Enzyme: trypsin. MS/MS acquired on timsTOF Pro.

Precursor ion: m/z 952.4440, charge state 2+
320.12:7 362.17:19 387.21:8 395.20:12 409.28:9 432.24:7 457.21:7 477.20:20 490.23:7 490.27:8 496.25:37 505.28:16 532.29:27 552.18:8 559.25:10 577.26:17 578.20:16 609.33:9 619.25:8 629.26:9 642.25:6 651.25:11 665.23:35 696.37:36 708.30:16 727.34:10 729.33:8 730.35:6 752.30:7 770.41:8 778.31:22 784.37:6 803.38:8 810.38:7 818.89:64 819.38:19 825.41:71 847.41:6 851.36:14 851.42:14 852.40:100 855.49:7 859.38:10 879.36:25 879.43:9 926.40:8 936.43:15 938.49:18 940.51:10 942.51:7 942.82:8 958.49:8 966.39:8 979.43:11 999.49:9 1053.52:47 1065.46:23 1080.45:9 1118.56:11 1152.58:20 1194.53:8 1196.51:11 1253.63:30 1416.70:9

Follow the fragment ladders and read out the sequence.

Precursor at m/z 952.4440 and 2+, hence neutral mass 1902.873 Da.

The y series goes from the C-terminus, and its starting value is water plus a proton (19.018):
y? 395.20: +376.18 = an unresolved gap
y? 496.25: +101.05 = T
y? 609.33: +113.08 = L/I
y? 696.37: +87.04 = S
y? 825.41: +129.04 = E
y? 938.49: +113.08 = L/I
y? 1053.52: +115.03 = D
y? 1152.58: +99.06 = V
y? 1253.63: +101.05 = T
Taking the last y ion from MH+ leaves 650.25 = an unresolved gap

The b series is read from the N-terminus and starts from a proton (1.007):
b? 362.17: +361.16 = an unresolved gap
b? 477.20: +115.03 = D
b? 651.25: +174.05 = C(+71.04)
b? 752.30: +101.05 = T
b? 851.36: +99.06 = V
b? 966.39: +115.03 = D

That gives <gap 361.16>DC[+71.0371]TVDLESLT<gap 376.18>; these steps do not settle the rest. L is written for L/I.

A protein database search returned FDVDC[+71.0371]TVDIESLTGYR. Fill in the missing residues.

FDV accounts for the 361.16 gap (calc. 361.164).
GYR accounts for the 376.18 gap (calc. 376.186).
Its calculated mass is 1902.867 Da, and the precursor gives 1902.873.

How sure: very high, 99%
Ions assigned:
  395.20 y3
  496.25 y4
  609.33 y5
  696.37 y6
  825.41 y7
  938.49 y8
  1053.52 y9
  1152.58 y10
  1253.63 y11
  362.17 b3
  477.20 b4
  651.25 b5
  752.30 b6
  851.36 b7
  966.39 b8